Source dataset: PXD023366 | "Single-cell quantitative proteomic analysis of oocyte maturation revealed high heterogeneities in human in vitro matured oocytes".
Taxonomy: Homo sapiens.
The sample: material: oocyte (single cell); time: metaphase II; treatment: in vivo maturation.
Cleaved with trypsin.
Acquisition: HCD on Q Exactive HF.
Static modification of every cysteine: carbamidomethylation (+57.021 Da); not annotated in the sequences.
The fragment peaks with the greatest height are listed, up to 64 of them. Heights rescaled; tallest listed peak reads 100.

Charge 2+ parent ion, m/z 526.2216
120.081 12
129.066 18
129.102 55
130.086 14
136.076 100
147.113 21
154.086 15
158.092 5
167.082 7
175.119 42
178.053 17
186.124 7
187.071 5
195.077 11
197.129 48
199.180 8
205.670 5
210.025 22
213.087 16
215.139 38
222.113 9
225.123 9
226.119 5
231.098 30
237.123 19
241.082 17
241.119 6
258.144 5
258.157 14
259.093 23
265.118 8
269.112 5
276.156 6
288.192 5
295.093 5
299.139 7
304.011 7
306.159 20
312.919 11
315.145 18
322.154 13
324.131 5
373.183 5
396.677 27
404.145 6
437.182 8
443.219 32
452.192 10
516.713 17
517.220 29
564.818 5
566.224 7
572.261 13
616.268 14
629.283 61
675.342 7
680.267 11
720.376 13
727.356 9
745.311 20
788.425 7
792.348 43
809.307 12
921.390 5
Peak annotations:
y1 175.119
y2 322.154
y3 437.182
y4 566.224
y5 680.267
y6 809.307
y1-NH3 158.092
y2-CH4SO 258.157
y3-CH4SO 373.183
y5-CH4SO 616.268
y6-CH4SO 745.311
b2-H2O 225.123
a2 215.139
precursor-H2O^2 517.220
Best hit: EIENEDM(ox)R, probability 0.98
Modified residues: oxidation on M7
Chemical formula: C40H66N12O19S
Calculated mass: 1050.4288 Da
Precursor error: -0.1 ppm
Backbone bonds with an ion: 6 of 7
Protein match: Protein diaphanous homolog 1 (DIAPH1, O60610)
Location: 352-359
Taxon: Homo sapiens
Order taken from the database: E1-I2
Likely interfering peptide: EEYGEHMR, charge 2, m/z 525.72; its peaks: b2 259.093, y2 306.159, y3 443.219, y4 572.261, y5 629.283, y6 792.348, y7 921.390